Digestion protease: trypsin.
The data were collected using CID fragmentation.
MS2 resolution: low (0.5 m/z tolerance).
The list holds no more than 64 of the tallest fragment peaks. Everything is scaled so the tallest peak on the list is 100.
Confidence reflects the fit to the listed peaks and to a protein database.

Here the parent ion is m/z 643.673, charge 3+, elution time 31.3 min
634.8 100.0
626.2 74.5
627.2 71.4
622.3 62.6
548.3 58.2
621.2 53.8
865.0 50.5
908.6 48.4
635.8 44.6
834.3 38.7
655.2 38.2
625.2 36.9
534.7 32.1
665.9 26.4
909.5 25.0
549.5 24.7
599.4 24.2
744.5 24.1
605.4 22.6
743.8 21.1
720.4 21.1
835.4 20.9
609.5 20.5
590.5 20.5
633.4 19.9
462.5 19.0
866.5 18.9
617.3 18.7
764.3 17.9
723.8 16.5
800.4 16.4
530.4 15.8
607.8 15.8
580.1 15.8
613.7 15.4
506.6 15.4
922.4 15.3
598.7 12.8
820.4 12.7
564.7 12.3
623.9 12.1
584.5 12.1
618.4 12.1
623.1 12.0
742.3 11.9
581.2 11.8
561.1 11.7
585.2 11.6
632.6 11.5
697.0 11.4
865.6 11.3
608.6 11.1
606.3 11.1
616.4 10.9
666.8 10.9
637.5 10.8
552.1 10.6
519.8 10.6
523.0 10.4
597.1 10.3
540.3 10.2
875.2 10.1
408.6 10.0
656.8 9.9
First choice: ISEIRPGQDVNVTTNTGK (confidence 99%)
Mods: none
Elemental formula: C80H137N25O30
Calculated mass: 1927.9963 Da
Matched intensity: 31%
Cleavages seen: 9 of 17
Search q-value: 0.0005
Observed mass: 1927.997 Da
Identified fragments:
548.3: b10 2+
621.2: y6
865.0: y16 2+
908.6: y17 2+
834.3: y8
655.2: b12 2+
665.9: y13 2+
599.4: b5
605.4: b11 2+
743.8: y14 2+
720.4: y7
835.4: y8 isotope
617.3: y12 2+
800.4: y15 2+